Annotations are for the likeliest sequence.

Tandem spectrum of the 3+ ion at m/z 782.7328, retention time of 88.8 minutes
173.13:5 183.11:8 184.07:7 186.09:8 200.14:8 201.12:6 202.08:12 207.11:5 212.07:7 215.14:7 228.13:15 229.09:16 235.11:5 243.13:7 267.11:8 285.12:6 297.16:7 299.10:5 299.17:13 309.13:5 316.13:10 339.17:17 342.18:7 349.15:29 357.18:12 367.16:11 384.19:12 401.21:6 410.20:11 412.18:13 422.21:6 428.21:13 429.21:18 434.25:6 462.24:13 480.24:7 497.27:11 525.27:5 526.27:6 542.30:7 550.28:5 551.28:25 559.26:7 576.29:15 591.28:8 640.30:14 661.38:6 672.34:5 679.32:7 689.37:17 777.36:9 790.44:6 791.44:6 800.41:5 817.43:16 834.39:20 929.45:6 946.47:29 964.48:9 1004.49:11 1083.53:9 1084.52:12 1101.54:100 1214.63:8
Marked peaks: a2 at 173.13, b2-H2O at 183.11, int SN-H2O at 184.07, int NA at 186.09, int NI-CO at 200.14, b2 at 201.12, int SN at 202.08, int AY-CO at 207.11, int IE-CO at 215.14, int NI at 228.13, int NN at 229.09, int AY at 235.11, int IE at 243.13, y2-H2O at 267.11, y2 at 285.12, b3-H2O at 297.16, int INA at 299.17, int GHN at 309.13, int SNN at 316.13, int NIE-H2O at 339.17, int NNI at 342.18, int NAY at 349.15, int NIE at 357.18, a4 at 401.21, b4-NH3 at 412.18, int IGHN at 422.21, int EINA at 428.21, b4 at 429.21, b5-NH3 at 525.27, y4 at 526.27, b5 at 542.30, y10^2 at 551.28, int PGIGHN at 576.29, y5 at 640.30, y6 at 777.36, y7 at 834.39, y8-H2O at 929.45, y9 at 1004.49, y10-H2O at 1083.53, y10-NH3 at 1084.52, y10 at 1101.54, y11 at 1214.63
ID: LSNNIEINAYIPGIGHNLQEH (firm)
Elemental formula: C103H160N30O33; Error: +0.1 ppm; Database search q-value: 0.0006; Observed mass: 2345.177 Da; Termini: one end was not made by the enzyme

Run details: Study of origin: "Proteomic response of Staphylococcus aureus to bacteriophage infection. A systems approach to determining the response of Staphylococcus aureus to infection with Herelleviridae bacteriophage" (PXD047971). Sample origin: Staphylococcus aureus. Sample details: strain: SA191REV (sequence type 239); material: cells; medium: LB. The proteins were cleaved with trypsin. Mass spectrometer: Q Exactive HF.